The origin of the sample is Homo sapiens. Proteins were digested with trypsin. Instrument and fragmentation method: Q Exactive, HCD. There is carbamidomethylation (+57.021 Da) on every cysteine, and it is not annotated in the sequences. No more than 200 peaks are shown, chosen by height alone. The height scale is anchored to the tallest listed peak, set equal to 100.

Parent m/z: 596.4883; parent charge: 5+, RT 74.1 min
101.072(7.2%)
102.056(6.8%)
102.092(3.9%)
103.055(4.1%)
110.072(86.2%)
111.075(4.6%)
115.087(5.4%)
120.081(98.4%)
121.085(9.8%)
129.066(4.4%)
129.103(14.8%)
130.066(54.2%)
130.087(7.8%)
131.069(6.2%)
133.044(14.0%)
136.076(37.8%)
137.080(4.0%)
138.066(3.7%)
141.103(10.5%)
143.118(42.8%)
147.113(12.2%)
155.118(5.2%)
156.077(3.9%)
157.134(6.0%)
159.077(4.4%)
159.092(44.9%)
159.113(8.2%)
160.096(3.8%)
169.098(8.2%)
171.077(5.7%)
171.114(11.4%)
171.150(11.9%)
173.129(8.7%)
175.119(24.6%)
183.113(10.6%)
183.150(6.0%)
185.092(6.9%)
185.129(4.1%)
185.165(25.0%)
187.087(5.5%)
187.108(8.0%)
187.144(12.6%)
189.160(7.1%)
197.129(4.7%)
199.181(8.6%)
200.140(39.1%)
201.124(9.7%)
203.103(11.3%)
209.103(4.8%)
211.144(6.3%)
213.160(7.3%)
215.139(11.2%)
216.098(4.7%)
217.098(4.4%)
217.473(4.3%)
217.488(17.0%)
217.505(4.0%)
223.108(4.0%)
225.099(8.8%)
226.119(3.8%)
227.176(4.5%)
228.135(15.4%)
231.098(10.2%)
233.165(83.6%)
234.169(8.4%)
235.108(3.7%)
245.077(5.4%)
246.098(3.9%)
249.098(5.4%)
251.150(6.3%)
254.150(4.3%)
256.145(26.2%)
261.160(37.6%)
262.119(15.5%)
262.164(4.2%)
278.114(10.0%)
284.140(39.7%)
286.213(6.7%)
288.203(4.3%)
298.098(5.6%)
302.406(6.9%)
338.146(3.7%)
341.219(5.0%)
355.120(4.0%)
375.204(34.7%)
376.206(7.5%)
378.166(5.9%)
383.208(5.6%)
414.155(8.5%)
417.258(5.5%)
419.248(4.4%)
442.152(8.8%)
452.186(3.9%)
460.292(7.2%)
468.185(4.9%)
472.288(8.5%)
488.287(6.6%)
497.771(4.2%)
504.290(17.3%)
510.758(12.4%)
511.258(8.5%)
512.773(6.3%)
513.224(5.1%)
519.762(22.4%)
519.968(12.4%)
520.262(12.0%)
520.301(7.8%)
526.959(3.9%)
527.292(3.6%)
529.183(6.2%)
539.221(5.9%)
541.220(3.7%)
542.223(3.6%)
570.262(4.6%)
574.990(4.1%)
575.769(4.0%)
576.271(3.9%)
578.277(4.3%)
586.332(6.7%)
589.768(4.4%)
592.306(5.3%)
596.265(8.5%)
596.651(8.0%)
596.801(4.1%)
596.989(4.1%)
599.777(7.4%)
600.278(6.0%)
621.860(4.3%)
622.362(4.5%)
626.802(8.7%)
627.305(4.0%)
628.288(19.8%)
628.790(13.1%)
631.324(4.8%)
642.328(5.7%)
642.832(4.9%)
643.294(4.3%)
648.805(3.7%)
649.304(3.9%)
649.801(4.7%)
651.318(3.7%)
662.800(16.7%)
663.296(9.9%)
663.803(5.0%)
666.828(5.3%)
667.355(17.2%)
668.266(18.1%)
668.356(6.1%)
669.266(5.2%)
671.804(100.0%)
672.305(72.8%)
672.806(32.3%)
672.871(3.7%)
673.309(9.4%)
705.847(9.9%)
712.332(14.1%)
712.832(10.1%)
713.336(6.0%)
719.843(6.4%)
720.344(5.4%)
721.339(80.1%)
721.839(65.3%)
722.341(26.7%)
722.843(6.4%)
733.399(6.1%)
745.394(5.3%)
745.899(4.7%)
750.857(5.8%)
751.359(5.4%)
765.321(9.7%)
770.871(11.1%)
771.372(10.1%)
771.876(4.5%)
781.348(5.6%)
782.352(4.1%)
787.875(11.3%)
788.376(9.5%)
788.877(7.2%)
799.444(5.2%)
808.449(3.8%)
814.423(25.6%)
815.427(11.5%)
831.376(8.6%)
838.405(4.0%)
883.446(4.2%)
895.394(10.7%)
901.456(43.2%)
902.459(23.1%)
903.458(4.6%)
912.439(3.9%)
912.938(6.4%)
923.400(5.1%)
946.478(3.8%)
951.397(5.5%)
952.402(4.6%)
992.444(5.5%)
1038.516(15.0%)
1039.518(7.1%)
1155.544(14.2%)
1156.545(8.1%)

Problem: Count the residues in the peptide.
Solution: 24 residues long.

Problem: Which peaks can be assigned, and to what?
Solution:
mz,ion
175.12,y1 +R
417.26,y2 +K(gg)
504.29,y3 +S
667.36,y4 +Y
814.42,y5 +F
901.46,y6 +S
1038.52,y7 +H
519.76,y7^2
599.78,y8^2 +C
628.29,y9^2 +G
671.80,y10^2 +S
721.34,y11^2 +V
770.87,y12^2 +V
912.44,y14^2 +PW
261.16,b2 +LF
375.20,b3 +N
488.29,b4 +I
1155.54,b10
578.28,b10^2
626.80,b11^2 +P
719.84,b12^2 +W
883.45,y6-H2O
510.76,y7-H2O^2
662.80,y10-H2O^2
712.33,y11-H2O^2
233.17,a2
460.29,a4
159.11,internal VS-CO
169.10,internal VS-H2O
173.13,internal IS-CO
183.11,internal IS-H2O
187.11,internal VS
200.14,internal NI-CO
201.12,internal IS
209.10,internal HA
217.10,internal SF-H2O
225.10,internal HS
228.14,internal NI
235.11,internal SF
256.15,internal PW-CO
262.12,internal FN
284.14,internal PW
298.10,internal CH
338.15,internal HAE
355.12,internal GCH
383.21,internal PWV
442.15,internal SGCH
452.19,internal DQHA
468.19,internal SDQH
101.07,immonium Q
102.06,immonium E
110.07,immonium H
120.08,immonium F
133.04,immonium C(cam)
136.08,immonium Y
159.09,immonium W
111.08,immonium H M+1
121.09,immonium F M+1
137.08,immonium Y M+1
160.10,immonium W M+1
234.17,a2 M+1
262.16,b2 M+1
376.21,b3 M+1
511.26,y7-H2O^2 M+1
520.26,y7^2 M+1
600.28,y8^2 M+1
627.31,b11^2 M+1
628.79,y9^2 M+1
663.30,y10-H2O^2 M+1
663.80,y10-H2O^2 M+2
668.36,y4 M+1
672.31,y10^2 M+1
672.81,y10^2 M+2
673.31,y10^2 M+3
712.83,y11-H2O^2 M+1
713.34,y11-H2O^2 M+2
720.34,b12^2 M+1
721.84,y11^2 M+1
722.34,y11^2 M+2
722.84,y11^2 M+3
771.37,y12^2 M+1
771.88,y12^2 M+2
815.43,y5 M+1
902.46,y6 M+1
903.46,y6 M+2
912.94,y14^2 M+1
1039.52,y7 M+1
1156.55,b10 M+1

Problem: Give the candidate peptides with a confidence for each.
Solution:
- LFNISDQHAEPWVVSGCHSFYSK(gg)R: 99%

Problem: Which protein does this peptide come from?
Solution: Anaphase-promoting complex subunit 7 (ANAPC7, Q9UJX3), residues 297 to 320.

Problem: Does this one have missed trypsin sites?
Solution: The peptide contains none.

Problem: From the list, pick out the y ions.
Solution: y1, y2, y3, y4, y5, y6, y7, y8, y9, y10, y11, y12 and y14.

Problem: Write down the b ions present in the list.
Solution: b2, b3, b4, b10, b11 and b12.